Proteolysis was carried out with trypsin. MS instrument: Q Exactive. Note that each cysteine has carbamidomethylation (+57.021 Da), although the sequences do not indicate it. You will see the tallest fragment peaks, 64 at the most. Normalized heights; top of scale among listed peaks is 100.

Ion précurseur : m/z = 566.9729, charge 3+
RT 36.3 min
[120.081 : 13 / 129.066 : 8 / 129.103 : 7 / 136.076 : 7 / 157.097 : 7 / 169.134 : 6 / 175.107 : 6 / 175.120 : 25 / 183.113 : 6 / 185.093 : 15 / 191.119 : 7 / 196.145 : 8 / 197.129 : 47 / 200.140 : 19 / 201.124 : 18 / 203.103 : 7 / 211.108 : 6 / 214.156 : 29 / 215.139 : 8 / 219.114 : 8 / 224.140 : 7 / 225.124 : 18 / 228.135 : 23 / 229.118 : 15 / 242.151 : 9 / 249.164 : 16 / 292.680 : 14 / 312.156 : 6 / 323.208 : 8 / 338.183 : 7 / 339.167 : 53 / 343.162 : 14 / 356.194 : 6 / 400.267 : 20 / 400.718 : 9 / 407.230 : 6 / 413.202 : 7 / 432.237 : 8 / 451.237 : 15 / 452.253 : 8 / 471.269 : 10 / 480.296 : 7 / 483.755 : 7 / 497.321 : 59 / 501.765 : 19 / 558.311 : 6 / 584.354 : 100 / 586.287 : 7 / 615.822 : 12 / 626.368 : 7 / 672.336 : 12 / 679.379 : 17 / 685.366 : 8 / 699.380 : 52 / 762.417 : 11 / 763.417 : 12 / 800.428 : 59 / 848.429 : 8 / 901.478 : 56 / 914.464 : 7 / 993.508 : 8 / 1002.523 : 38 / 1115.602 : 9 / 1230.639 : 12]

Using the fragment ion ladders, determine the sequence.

The precursor at m/z 566.9729, charge 3+, has a neutral mass of 1697.897 Da.

The y series is read from the C-terminus and starts from water plus a proton (19.018):
y1 175.120: +156.102 = R
y3 400.267: +225.147 = a mass that would fit K + P
y4 497.321: +97.054 = P
y5 584.354: +87.033 = S
y6 699.380: +115.026 = D
y7 800.428: +101.048 = T
y8 901.478: +101.050 = T
y9 1002.523: +101.045 = T
y10 1115.602: +113.079 = L/I
y11 1230.639: +115.037 = D
Beyond the last y ion, up to the whole peptide (MH+): 468.27 = an unresolved gap

b series, reading in from the N-terminus, initial value a proton (1.007):
b2 242.151: +241.144 = a mass that would fit L/I + Q
b3 356.194: +114.043 = N

Joining the ladders at b 356.194 and y 1230.639: 113.08 = L/I

That gives <241.144>NLDLTTTDSP<225.147>R; these steps do not settle the rest. Read L as L or I.

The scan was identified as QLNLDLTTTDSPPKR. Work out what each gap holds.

241.144: QL, 241.143 by calculation
225.147: PK, 225.148 by calculation
Total: 1697.895 Da calculated, 1697.897 Da from the precursor.

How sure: confident, 99%
Annotated peaks:
int. SP-28: 157.097
int. TT-28: 175.107
y1: 175.120
int. SP: 185.093
int. LT-18: 197.129
int. LN-28: 200.140
int. LD-28: 201.124
int. TT: 203.103
a2: 214.156
int. LT: 215.139
b2-18: 224.140
b2-17: 225.124
int. LN: 228.135
int. LD: 229.118
b2: 242.151
y4(2+): 249.164
y5(2+): 292.680
int. PPK: 323.208
b3-18: 338.183
b3-17: 339.167
int. NLD: 343.162
b3: 356.194
y3: 400.267
y7(2+): 400.718
y8(2+): 451.237
b4-17: 452.253
y4-17: 480.296
y4: 497.321
y9(2+): 501.765
y10(2+): 558.311
y5: 584.354
y11(2+): 615.822
b6-18: 679.379
y6: 699.380
y7: 800.428
y8: 901.478
y9: 1002.523
y10: 1115.602
y11: 1230.639